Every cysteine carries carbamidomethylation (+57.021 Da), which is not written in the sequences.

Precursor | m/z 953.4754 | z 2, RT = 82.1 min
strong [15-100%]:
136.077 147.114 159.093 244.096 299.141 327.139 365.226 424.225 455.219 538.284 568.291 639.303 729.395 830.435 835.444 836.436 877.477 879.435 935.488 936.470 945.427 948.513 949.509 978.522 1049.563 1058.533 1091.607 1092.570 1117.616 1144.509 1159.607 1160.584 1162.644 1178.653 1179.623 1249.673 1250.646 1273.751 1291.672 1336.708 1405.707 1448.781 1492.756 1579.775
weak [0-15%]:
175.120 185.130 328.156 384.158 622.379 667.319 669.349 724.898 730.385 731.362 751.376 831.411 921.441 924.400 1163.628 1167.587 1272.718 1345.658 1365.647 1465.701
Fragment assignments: 877.477 is y7, 136.077 is imm(Y), 299.141 is a2, 978.522 is y8, 1178.653 is y10, 1336.708 is y12, 1579.775 is y15, 1249.673 is y11, 1091.607 is y9, 538.284 is y4, 327.139 is b2, 147.114 is y1, 455.219 is int. PLED, 244.096 is int. GGE, 384.158 is b3, 731.362 is int. PLEDLY
Putative peptide: YYGGESASITPLEDLYK (very strong)
Chemical formula: C87H128N18O30 | Error: +16.7 ppm | Protein: Rab GDP dissociation inhibitor beta (GDI2, P50395) | Taxon: Homo sapiens | Measured neutral mass: 1904.936 Da | Cleavage: one end was not made by the enzyme | Residues whose order the peaks leave open: G4-E5, P11-E13, D14-Y16

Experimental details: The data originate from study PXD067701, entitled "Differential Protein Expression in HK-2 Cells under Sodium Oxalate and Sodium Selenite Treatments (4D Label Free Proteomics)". In terms of species, the sample is from Homo sapiens. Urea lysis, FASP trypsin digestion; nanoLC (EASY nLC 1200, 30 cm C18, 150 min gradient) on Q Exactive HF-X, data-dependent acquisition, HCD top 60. Sample details: strain: HK-2; material: cells. Proteolysis was carried out with trypsin. How were the ions fragmented? By HCD.